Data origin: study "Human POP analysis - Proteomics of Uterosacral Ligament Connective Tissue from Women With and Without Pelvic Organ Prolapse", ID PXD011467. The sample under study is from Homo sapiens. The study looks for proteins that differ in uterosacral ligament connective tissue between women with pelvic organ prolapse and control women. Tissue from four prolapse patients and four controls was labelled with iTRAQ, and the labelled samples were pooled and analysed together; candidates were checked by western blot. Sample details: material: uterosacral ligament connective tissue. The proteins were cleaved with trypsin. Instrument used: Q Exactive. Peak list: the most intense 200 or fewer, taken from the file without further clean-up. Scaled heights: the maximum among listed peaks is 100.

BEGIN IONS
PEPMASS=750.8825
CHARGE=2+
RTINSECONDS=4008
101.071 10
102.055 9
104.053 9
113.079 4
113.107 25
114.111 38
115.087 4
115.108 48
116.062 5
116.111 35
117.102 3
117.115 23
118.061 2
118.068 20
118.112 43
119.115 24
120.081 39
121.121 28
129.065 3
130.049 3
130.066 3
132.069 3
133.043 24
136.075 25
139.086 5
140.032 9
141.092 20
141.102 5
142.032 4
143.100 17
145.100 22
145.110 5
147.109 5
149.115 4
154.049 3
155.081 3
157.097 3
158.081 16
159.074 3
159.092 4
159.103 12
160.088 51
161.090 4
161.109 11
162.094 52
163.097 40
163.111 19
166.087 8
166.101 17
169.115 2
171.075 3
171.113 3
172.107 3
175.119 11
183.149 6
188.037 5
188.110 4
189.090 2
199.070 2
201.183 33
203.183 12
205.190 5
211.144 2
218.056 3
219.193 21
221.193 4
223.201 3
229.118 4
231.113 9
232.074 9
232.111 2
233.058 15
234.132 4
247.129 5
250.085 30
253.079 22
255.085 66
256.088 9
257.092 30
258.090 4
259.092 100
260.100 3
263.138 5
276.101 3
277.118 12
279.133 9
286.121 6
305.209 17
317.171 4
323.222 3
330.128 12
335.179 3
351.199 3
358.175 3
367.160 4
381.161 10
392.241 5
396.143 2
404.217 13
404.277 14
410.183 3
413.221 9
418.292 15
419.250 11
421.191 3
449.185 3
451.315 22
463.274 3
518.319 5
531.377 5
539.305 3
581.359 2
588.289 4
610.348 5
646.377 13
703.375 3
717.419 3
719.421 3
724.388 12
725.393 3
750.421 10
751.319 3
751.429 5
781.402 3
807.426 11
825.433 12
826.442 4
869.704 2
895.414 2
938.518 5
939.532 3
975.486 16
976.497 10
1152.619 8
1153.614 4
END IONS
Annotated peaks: 250.085 (y(2) +C(+57.02)A) | 392.241 (b(1) +(+304.21)-S) | 539.305 (b(2) +F) | 610.348 (b(3) +A) | 724.388 (b(4) +N) | 825.433 (b(5) +T) | 938.518 (b(6) +L) | 1152.619 (b(8) +VD) | 232.074 (y(2)-H2O) | 807.426 (b(5)-H2O) | 133.043 (C(cam) immonium) | 305.209 (tag ion) | 113.107 (reporter) | 114.111 (reporter) | 115.108 (reporter) | 116.111 (reporter) | 117.102 (reporter) | 117.115 (reporter) | 118.112 (reporter) | 119.115 (reporter) | 121.121 (reporter) | 725.393 (b(4) iso1) | 826.442 (b(5) iso1) | 1153.614 (b(8) iso1)
Best candidate: (+304.21)-SFANTLVDVC(+57.02)A
Estimated confidence: 90%
Monoisotopic mass: 1499.7597 Da
Precursor mass error: -6.2 ppm
Intensity explained: 27%
Bond coverage: 8 of 10
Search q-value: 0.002
Taxon: Homo sapiens
Neutral mass: 1499.750 Da
Peptide ends: one end was not made by the enzyme